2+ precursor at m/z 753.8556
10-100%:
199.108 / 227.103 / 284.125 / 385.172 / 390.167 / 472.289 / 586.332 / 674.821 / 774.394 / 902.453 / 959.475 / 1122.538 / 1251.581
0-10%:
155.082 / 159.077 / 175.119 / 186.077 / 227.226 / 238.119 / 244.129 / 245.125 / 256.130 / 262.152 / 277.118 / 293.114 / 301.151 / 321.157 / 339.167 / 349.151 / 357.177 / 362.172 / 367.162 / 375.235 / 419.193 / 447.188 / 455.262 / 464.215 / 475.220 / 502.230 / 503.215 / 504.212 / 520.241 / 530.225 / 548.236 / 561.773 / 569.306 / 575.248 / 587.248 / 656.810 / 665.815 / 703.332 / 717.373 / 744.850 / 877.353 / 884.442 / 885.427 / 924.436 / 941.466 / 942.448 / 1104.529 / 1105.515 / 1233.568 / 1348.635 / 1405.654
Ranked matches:
1. TGPEYGQGMNPISR (99%)
Modified residues: none; Chemical formula: C63H99N19O22S; Precursor mass error: +2.2 ppm; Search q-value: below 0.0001; Taxon: Danio rerio; Precursor neutral mass: 1505.697 Da; Order taken from the database: none
Assigned peaks: 175.119 y1 | 262.152 y2 | 375.235 y3 | 472.289 y4 | 586.332 y5 | 717.373 y6 | 774.394 y7 | 902.453 y8 | 959.475 y9 | 1122.538 y10 | 561.773 y10++ | 1251.581 y11 | 1348.635 y12 | 674.821 y12++ | 1405.654 y13 | 703.332 y13++ | 159.077 b2 | 256.130 b3 | 385.172 b4 | 548.236 b5 | 245.125 y2-NH3 | 455.262 y4-NH3 | 569.306 y5-NH3 | 884.442 y8-H2O | 885.427 y8-NH3 | 941.466 y9-H2O | 942.448 y9-NH3 | 1104.529 y10-H2O | 1105.515 y10-NH3 | 1233.568 y11-H2O | 665.815 y12-H2O++ | 238.119 b3-H2O | 367.162 b4-H2O | 530.225 b5-H2O | 587.248 b6-H2O | 357.177 a4 | 520.241 a5 | 744.850 precursor-H2O++ | 155.082 GP internal | 199.108 PE-CO internal | 227.103 PE internal | 284.125 GPE internal | 293.114 EY internal | 349.151 YGQ internal | 390.167 PEY internal | 447.188 GPEY internal | 575.248 PEYGQ internal

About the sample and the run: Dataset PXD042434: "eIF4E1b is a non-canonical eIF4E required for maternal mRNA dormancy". Sample species: Danio rerio. Enzyme: trypsin. Method used for fragmentation: HCD.